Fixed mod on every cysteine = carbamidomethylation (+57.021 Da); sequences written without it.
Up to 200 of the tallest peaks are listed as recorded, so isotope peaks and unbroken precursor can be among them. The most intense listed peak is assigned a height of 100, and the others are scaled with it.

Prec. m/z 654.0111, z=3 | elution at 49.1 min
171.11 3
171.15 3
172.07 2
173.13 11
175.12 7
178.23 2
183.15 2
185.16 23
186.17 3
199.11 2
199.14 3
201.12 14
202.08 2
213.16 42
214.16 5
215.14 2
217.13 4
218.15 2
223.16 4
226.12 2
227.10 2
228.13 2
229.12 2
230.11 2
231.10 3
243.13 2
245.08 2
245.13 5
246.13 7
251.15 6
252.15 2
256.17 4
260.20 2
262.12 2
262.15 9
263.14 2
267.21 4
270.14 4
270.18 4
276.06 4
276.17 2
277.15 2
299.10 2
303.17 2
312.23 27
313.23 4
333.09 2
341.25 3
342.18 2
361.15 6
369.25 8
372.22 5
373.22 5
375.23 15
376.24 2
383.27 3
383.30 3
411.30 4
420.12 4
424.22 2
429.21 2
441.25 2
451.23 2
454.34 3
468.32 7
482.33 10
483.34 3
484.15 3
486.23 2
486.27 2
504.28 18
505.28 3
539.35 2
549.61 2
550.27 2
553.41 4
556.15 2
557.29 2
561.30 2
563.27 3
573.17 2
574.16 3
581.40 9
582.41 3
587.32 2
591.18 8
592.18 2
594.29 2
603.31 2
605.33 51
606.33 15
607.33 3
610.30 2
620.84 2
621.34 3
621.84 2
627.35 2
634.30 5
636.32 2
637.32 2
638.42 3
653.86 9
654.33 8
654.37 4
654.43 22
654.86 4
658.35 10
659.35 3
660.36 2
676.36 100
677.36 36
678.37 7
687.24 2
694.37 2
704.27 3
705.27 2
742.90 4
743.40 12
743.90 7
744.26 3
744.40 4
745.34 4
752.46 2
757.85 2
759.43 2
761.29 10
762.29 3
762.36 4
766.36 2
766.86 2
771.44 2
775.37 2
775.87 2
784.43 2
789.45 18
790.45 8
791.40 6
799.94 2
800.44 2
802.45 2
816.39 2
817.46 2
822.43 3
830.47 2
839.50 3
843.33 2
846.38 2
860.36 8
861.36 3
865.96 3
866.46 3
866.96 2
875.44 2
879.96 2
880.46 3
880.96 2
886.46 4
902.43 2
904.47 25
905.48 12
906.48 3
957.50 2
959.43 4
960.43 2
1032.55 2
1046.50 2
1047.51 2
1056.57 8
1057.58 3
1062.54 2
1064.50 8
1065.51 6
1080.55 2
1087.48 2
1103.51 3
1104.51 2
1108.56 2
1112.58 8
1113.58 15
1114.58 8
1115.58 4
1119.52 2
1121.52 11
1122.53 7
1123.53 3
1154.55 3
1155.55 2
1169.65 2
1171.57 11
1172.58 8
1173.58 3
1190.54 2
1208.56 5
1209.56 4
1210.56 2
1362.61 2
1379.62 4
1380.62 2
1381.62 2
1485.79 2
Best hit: VLVVGLGNSGCDIATELSR
Confidence in the match: near certain, 99%
Next best: -
Calculated mass: 1959.0095 Da
Precursor mass error: +1.0 ppm
Protein: Flavin-containing monooxygenase 3 (FMO3, P31513)
Protein's organism: Homo sapiens
Residues whose order the peaks leave open: V1-L2
Labelled peaks:
175.12  y1 +R
262.15  y2 +S
375.23  y3 +L
504.28  y4 +E
605.33  y5 +T
303.17  y5^2+
676.36  y6 +A
789.45  y7 +I
904.47  y8 +D
1064.50  y9 +C
1121.52  y10 +G
1208.56  y11 +S
1379.62  y13 +GN
775.37  y15^2+ +GL
550.27  y16^3+ +V
213.16  b2 +VL
312.23  b3 +V
411.30  b4 +V
468.32  b5 +G
581.40  b6 +L
638.42  b7 +G
752.46  b8 +N
839.50  b9 +S
1171.57  b12 +GCD
245.13  y2-NH3
486.27  y4-H2O
587.32  y5-H2O
658.35  y6-H2O
771.44  y7-H2O
886.46  y8-H2O
1046.50  y9-H2O
1103.51  y10-H2O
1190.54  y11-H2O
766.36  y15-H2O^2+
816.39  y16-NH3^2+
1154.55  b12-NH3
185.16  a2
383.30  a4
553.41  a6
171.11  int(GL)
171.15  int(VV-CO)
172.07  int(GN)
173.13  int(LS-CO)
199.14  int(VV)
201.12  int(LS)
202.08  int(NS)
215.14  int(EL-CO)
228.13  int(GLG)
229.12  int(DI)
231.10  int(TE)
243.13  int(EL)
256.17  int(VVG)
270.18  int(VGL)
276.06  int(CD)
333.09  int(GCD)
342.18  int(GLGN)
369.25  int(LVVG)
420.12  int(SGCD)
186.17  a2 iso1
214.16  b2 iso1
313.23  b3 iso1
376.24  y3 iso1
505.28  y4 iso1
582.41  b6 iso1
606.33  y5 iso1
607.33  y5 iso2
659.35  y6-H2O iso1
677.36  y6 iso1
678.37  y6 iso2
766.86  y15-H2O^2+ iso1
775.87  y15^2+ iso1
790.45  y7 iso1
905.48  y8 iso1
906.48  y8 iso2
1065.51  y9 iso1
1104.51  y10-H2O iso1
1122.53  y10 iso1
1123.53  y10 iso2
1155.55  b12-NH3 iso1
1172.58  b12 iso1
1173.58  b12 iso2
1209.56  y11 iso1
1210.56  y11 iso2
1380.62  y13 iso1
1381.62  y13 iso2

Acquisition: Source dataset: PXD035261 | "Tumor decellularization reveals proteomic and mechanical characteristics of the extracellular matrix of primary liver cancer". Sample from Homo sapiens. Proteins were digested with trypsin. Fragmentation: HCD; instrument: Orbitrap Fusion Lumos.